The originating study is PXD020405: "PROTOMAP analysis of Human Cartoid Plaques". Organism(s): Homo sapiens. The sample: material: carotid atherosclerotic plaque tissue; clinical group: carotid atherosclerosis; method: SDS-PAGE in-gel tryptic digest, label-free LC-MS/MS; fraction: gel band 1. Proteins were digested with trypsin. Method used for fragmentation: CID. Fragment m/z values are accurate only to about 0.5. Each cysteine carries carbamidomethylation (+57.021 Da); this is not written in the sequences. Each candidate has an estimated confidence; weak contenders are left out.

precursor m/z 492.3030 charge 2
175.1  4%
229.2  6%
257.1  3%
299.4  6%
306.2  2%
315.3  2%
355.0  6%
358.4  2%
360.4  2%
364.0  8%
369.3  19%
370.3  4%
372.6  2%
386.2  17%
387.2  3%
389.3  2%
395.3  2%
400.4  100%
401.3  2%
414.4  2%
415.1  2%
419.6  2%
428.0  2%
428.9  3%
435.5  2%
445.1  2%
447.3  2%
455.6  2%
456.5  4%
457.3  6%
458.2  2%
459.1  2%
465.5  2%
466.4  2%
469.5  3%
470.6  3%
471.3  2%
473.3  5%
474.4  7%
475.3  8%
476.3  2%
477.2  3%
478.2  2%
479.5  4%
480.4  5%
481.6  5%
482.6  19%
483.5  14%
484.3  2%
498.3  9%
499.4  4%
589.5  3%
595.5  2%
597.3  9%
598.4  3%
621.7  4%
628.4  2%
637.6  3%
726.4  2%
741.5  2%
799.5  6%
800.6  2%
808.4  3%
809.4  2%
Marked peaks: 175.1: y1 +R | 597.3: b5 | 369.3: y3-H2O | 466.4: b4-H2O | 598.4: b5 iso1
Peptide candidates:
  RTPEIVLR (highly likely, 90%)
PTMs: none
Molecular formula: C43H78N14O12
From protein: Cytochrome P450 4F8 (CYP4F8, P98187)
Species: Homo sapiens
Order not shown by the fragments: R1-I5, V6-L7